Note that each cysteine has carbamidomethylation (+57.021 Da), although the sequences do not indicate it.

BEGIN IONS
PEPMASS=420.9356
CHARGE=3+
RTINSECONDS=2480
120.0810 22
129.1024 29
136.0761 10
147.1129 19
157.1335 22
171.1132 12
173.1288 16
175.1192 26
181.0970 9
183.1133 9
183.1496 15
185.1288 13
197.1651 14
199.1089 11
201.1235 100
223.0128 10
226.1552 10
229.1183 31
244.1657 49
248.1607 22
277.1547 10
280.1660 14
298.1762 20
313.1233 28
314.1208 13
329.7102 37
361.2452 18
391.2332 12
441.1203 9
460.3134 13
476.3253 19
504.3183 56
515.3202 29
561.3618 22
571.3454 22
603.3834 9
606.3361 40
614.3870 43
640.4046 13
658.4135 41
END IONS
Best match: KVYLVPTVLTK
Chance of being right: 0.99
Modifications: none | Bond coverage: 8 of 10 | Source protein: Sucrose-6-phosphate hydrolase (FRAAL5887, Q0RDF7) | Location: 182-192 | Species: Frankia alni | Precursor neutral mass: 1259.785 Da
Peak assignments: 504.3183 -> b4; 658.4135 -> y6; 329.7102 -> y6^2; 129.1024 -> y1-H2O; 561.3618 -> y5; 248.1607 -> y2; 298.1762 -> internal VPT; 147.1129 -> y1; 476.3253 -> a4; 361.2452 -> y3; 280.1660 -> internal VPT-H2O; 460.3134 -> y4; 640.4046 -> y6-H2O; 391.2332 -> b3; 136.0761 -> immonium Y; 603.3834 -> b5

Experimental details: In terms of species, the sample is from Frankia alni ACN14a. Conditions of this sample: strain: ACN14a. Proteins were subjected to digestion with trypsin. The peptides were measured on Q Exactive.